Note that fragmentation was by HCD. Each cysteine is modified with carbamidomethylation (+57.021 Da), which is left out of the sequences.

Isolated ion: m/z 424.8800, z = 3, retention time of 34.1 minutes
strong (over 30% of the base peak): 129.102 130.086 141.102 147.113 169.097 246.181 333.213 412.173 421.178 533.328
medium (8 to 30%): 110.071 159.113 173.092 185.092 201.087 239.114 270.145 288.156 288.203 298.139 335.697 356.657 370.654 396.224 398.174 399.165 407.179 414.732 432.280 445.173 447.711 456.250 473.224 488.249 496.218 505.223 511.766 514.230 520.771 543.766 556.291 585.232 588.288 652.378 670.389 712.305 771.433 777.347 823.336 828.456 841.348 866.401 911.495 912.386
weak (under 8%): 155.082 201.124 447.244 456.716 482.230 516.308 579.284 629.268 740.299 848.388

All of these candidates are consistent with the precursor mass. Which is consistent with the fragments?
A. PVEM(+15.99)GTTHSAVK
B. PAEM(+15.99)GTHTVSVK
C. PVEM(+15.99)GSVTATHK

Option B. b and y ions with a match: 5 for A, 20 for B and 3 for C.

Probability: 0.99
Assigned peaks: [(110.071, "imm(H)"), (129.102, "y1-H2O"), (130.086, "y1-NH3"), (141.102, "a2"), (147.113, "y1"), (169.097, "b2"), (173.092, "int. AE-CO"), (201.087, "int. AE"), (201.124, "int. TV"), (239.114, "int. TH"), (246.181, "y2"), (270.145, "a3"), (288.156, "int. TVS"), (298.139, "b3"), (333.213, "y3"), (335.697, "y6²⁺"), (370.654, "b7²⁺"), (412.173, "b8-H2O²⁺"), (414.732, "y8²⁺"), (421.178, "b8²⁺"), (432.280, "y4"), (445.173, "b4"), (456.250, "y9-CH4SO²⁺"), (488.249, "y9²⁺"), (505.223, "b10-H2O²⁺"), (514.230, "b10²⁺"), (533.328, "y5"), (543.766, "y10-H2O²⁺"), (556.291, "y11-CH4SO²⁺"), (579.284, "y11-H2O²⁺"), (585.232, "b6-H2O"), (588.288, "y11²⁺"), (652.378, "y6-H2O"), (670.389, "y6"), (712.305, "a7"), (740.299, "b7"), (771.433, "y7"), (777.347, "b8-CH4SO"), (823.336, "b8-H2O"), (828.456, "y8"), (841.348, "b8"), (911.495, "y9-CH4SO")]